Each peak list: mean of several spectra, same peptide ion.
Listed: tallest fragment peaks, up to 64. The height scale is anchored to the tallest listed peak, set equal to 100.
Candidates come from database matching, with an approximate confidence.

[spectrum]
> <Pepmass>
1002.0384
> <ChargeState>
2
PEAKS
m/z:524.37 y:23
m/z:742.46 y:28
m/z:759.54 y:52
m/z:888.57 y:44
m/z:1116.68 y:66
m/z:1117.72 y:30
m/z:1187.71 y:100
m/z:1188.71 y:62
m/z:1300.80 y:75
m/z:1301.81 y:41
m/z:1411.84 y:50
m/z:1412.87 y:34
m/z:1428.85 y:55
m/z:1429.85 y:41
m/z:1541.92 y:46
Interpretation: VQAYIQLADLELAEADIK
Confidence in the match: probable
Other possibilities: none in contention
Modifications: none
Chemical formula: C90H147N21O30
Share of listed intensity explained: 92%
Cleavages seen: 7 of 17
Residues whose order the peaks leave open: V1-Y4, D9-L10, L12-K18
Annotated peaks: 759.54: y7+, 888.57: y8+ +E, 1116.68: y10+ +DL, 1187.71: y11+ +A, 1300.80: y12+ +L, 1428.85: y13+ +Q, 1541.92: y14+ +I, 742.46: y7-NH3+, 1411.84: b13-NH3+ or y13-NH3+, 1117.72: y10+ iso1, 1188.71: y11+ iso1, 1301.81: y12+ iso1, 1429.85: y13+ iso1

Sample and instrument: Sample source (organism): Zea mays. The data were collected using HCD fragmentation. Fragment tolerance: 0.5 m/z.